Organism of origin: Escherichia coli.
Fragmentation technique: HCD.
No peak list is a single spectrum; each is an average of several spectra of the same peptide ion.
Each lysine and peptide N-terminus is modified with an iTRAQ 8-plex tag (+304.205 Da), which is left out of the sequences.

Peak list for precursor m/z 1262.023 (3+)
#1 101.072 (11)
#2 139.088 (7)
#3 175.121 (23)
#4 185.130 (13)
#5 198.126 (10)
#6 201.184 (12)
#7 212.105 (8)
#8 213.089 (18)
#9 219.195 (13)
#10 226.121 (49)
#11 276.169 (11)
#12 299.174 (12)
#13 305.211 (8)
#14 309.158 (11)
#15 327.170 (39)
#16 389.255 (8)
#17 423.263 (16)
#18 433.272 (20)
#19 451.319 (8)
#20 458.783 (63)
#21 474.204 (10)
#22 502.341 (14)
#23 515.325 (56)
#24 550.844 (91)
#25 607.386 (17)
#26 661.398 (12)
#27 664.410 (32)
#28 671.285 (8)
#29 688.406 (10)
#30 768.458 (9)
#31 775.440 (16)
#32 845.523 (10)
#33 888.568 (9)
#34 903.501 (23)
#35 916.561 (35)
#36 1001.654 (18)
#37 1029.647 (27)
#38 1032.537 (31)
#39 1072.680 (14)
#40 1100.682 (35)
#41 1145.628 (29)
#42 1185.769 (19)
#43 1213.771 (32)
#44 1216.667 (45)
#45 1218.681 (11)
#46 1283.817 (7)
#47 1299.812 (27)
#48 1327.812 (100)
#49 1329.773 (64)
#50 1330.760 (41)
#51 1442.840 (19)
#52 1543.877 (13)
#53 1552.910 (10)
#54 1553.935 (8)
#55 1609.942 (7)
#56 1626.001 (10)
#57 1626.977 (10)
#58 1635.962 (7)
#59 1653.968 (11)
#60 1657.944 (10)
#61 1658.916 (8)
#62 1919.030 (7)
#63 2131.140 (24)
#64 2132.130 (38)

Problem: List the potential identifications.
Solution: RAEIAAIALNPQTPDFNNTILALEQSGELLTR
Estimated confidence: 0.99

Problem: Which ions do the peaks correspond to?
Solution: immonium Q at 101.072; y1 at 175.121; internal IA at 185.130; internal PQ-28 at 198.126; internal NP at 212.105; internal PD at 213.089; internal PQ at 226.121; y2 at 276.169; internal ALN at 299.174; whole tag at 305.211; internal PQT-18 at 309.158; internal PQT at 327.170; y3 at 389.255; b5^2+ at 423.263; b6^2+ at 458.783; internal PDFN at 474.204; y4 at 502.341; b7^2+ at 515.325; b8^2+ at 550.844; b9^2+ at 607.386; b3 at 661.398; b10^2+ at 664.410; y6 at 688.406; b12-17^2+ at 768.458; y7 at 775.440; b5 at 845.523; a6 at 888.568; y8 at 903.501; b6 at 916.561; a7 at 1001.654; b7 at 1029.647; y9 at 1032.537; a8 at 1072.680; b8 at 1100.682; y10 at 1145.628; a9 at 1185.769; b9 at 1213.771; y11 at 1216.667; a10 at 1299.812; b10 at 1327.812; y13 at 1442.840; y14 at 1543.877; b12 at 1552.910; b12 13C at 1553.935; a13 at 1626.001; a13 13C at 1626.977; b13-18 at 1635.962; b13 at 1653.968; y15 at 1657.944; y17 at 1919.030; y19 at 2131.140; y19 13C at 2132.130

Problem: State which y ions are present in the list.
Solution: y1, y2, y3, y4, y6, y7, y8, y9, y10, y11, y13, y14, y15, y17 and y19.